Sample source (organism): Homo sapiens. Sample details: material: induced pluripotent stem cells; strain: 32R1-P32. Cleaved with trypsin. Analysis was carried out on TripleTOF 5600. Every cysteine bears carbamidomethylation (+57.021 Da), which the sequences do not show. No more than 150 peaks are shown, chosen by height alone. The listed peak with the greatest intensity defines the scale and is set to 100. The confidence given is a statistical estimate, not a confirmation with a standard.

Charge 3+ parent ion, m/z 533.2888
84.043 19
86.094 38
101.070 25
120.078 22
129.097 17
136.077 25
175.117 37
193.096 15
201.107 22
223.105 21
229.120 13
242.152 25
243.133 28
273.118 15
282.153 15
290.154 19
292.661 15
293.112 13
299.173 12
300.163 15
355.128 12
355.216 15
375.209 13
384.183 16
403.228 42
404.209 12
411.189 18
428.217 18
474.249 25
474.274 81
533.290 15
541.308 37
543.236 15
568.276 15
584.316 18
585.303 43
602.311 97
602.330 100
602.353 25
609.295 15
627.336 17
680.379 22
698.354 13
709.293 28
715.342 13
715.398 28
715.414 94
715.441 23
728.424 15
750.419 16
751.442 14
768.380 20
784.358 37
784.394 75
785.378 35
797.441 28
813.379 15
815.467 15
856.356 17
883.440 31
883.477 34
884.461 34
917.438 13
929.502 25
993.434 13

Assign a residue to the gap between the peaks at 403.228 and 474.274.
The gap is 71.046, which matches alanine (A), residue mass 71.037.

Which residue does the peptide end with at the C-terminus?
That is arginine (R).

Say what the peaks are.
ion	m/z
y1 +R	175.117
y3 +ID	403.228
y4 +A	474.274
y5 +Q	602.330
y6 +L	715.414
y8 +DV	929.502
b2 +LQ	242.152
b3 +G	299.173
b5 +LE	541.308
b7 +QD	784.394
b8 +V	883.440
y2-NH3	273.118
y4-NH3^2	229.120
y5-H2O	584.316
y5-NH3	585.303
y5-H2O^2	292.661
y7-NH3	797.441
precursor^3	533.290
internal LE	243.133
internal QGLE	428.217
L/I immonium	86.094
Q immonium	101.070

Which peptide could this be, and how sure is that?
{"LQGLEQDVLQAIDR": "very high"}